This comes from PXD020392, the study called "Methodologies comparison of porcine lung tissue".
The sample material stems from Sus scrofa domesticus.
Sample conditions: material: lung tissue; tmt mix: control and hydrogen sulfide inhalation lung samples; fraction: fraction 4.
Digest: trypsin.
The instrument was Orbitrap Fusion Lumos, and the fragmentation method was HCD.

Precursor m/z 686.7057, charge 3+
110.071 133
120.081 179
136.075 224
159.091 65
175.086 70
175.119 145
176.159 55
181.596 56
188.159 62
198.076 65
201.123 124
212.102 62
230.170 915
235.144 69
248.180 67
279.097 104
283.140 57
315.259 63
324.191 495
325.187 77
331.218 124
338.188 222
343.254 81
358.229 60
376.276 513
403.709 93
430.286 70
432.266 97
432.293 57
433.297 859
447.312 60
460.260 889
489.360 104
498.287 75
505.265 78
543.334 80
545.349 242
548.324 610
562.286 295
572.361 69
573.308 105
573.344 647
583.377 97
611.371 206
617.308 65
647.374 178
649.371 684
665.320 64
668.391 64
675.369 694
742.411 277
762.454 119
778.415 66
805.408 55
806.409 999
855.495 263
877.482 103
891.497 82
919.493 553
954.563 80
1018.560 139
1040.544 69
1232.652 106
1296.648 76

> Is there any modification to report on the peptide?
Yes, the peptide bears a TMT 6/10/11-plex tag on the N-terminus, oxidation on M3, deamidation on N13 and a TMT 6/10/11-plex tag on K15.

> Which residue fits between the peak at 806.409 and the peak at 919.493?
The separation is 113.084, consistent with leucine or isoleucine (L/I) at residue mass 113.084.

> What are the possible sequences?
* [TMT6plex]-GAM[Oxidation]GIMLVYDITN[Deamidated]GK[TMT6plex] (confident, 99%)

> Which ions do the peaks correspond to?
136.075: imm Y, 230.170: tag ion, 279.097: int(YD), 325.187: y4++, 358.229: b2, 376.276: y1, 433.297: y2, 498.287: b4-CH4SO, 505.265: b3, 548.324: y3, 562.286: b4, 611.371: b5-CH4SO, 647.374: a5, 649.371: y4, 675.369: b5, 742.411: b6-CH4SO, 762.454: y5, 778.415: a6, 806.409: b6, 855.495: b7-CH4SO, 877.482: y6, 891.497: a7, 919.493: b7, 954.563: b8-CH4SO, 1018.560: b8, 1040.544: y7, 1232.652: b10-CH4SO, 1296.648: b10

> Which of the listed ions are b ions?
b2, b3, b4, b5, b6, b7, b8 and b10.

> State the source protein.
small monomeric GTPase (RAB10, A0A5G2QAT3), residues 81 to 95.

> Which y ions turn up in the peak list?
y1, y2, y3, y4, y5, y6 and y7.